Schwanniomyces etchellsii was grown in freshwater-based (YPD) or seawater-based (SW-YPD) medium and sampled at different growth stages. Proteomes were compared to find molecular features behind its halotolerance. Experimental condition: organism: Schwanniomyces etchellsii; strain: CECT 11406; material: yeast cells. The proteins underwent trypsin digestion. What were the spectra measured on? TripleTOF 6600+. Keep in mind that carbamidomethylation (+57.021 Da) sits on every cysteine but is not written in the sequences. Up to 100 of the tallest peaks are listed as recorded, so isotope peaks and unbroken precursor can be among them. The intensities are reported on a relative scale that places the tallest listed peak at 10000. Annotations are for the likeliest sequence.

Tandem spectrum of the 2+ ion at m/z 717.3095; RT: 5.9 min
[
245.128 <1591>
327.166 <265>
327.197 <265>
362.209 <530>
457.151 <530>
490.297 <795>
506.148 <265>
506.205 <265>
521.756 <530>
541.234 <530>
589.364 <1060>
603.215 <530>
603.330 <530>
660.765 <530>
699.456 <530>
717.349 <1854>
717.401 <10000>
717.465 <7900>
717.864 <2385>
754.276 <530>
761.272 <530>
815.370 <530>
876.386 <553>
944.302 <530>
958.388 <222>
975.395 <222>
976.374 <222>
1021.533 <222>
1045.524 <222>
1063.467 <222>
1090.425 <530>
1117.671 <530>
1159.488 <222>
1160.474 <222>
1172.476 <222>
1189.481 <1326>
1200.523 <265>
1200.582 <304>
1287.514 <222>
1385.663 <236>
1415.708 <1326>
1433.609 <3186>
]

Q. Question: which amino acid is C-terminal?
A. K, lysine.

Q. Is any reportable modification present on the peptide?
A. Nope.

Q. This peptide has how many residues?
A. Peptide length = 12 residues.

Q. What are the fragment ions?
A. 362.209 y3 +SQK, 815.370 y7, 975.395 y8 +C, 1090.425 y9 +D, 1189.481 y10 +V, 660.765 y11(2+) +M, 245.128 b2 +LM, 958.388 b8, 1287.514 b11 +NSQ, 1172.476 y10-NH3, 1433.609 prec

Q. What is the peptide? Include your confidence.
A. LMVDCSHDNSQK
Conf.: 99%

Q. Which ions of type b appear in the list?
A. b2, b8 and b11.